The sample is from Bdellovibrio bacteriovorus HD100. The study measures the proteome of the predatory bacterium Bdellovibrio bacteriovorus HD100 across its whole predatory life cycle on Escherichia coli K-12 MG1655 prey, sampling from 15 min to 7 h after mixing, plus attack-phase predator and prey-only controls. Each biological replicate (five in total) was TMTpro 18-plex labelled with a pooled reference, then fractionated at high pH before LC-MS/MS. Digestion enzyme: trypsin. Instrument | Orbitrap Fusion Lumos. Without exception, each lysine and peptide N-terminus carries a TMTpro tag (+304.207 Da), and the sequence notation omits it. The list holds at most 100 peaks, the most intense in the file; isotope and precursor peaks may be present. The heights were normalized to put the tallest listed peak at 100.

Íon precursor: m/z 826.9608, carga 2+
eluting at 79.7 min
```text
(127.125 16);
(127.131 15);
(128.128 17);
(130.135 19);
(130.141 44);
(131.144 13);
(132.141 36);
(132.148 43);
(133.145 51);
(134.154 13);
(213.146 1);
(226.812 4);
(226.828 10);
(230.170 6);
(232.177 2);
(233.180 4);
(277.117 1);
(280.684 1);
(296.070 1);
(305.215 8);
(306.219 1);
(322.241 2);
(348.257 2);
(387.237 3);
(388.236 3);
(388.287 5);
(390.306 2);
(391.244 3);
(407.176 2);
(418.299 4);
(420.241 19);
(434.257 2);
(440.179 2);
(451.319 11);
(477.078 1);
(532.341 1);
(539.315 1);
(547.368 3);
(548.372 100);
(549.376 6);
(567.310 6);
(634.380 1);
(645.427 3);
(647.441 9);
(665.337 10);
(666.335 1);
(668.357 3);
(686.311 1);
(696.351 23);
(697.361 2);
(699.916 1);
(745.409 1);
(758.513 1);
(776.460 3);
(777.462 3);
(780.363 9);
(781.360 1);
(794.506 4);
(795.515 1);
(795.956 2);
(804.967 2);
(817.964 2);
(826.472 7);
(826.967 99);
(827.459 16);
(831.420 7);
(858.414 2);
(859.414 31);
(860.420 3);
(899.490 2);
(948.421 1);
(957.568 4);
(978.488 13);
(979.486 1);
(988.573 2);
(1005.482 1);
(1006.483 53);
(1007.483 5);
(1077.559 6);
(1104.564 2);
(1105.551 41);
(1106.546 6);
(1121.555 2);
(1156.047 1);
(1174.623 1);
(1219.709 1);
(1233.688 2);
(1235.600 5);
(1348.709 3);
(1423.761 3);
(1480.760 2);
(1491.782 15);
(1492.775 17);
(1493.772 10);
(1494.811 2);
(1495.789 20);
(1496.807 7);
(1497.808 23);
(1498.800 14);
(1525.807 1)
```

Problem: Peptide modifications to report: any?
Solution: No modifications to list.

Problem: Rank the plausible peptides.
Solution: DFEYFVPK, confident, 99%

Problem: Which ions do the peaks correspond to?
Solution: 548.37: y2, 826.97: precursor²⁺, 1006.48: b5, 133.15: reporter, 130.14: reporter, 132.15: reporter, 1105.55: b6, 132.14: reporter, 859.41: b4, 696.35: b3, 130.14: reporter, 420.24: b1, 128.13: reporter, 127.13: reporter, 127.13: reporter, 978.49: a5, 131.14: reporter, 134.15: reporter, 451.32: y1, 647.44: y3, 305.22: whole tag, 831.42: a4, 567.31: b2, 1077.56: a6, 549.38: y2+i, 1106.55: b6+i, 1007.48: b5+i, 794.51: y4, 957.57: y5, 668.36: a3, 860.42: b4+i, 440.18: int. FEY, 1233.69: y7, 817.96: precursor-H2O²⁺, 697.36: b3+i, 979.49: a5+i, 539.32: a2, 306.22: whole tag+i, 277.12: int. FE, 795.52: y4+i
Probably co-isolated: INLLDDNQFTR [z=2] - 532.34: b2, 645.43: b3, 665.34: y5, 758.51: b4, 780.36: y6, 1121.56: y9, 1235.60: y10